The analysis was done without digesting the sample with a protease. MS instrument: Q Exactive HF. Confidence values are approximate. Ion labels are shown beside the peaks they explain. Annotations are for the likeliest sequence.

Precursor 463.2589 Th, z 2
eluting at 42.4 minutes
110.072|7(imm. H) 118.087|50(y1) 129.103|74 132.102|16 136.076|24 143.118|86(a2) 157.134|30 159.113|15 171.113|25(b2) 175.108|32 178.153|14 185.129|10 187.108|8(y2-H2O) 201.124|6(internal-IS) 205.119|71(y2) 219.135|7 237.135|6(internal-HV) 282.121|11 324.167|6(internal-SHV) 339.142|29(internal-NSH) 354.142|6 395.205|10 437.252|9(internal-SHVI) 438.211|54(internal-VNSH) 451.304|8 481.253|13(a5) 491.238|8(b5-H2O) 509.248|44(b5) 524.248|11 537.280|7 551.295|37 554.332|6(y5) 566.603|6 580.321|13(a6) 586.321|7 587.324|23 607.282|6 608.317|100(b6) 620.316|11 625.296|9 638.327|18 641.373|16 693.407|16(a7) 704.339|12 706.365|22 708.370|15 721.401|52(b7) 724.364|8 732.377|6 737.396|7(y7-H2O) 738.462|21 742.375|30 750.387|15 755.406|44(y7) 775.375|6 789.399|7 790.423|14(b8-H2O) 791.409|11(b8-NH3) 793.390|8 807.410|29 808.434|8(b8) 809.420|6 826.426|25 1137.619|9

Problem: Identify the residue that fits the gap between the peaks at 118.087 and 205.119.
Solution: It works out to 87.032, which fits serine (S) (residue mass 87.032).

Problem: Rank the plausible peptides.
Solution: AVNSHVISV
Confidence: 0.99
Also possible: -

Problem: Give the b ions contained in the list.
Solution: b2, b5, b6, b7 and b8.

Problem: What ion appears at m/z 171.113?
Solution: The peak at m/z 171.113 is assigned to b2, which represents the first 2 residues (AV), charge 1+.

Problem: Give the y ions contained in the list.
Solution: y1, y2, y5 and y7.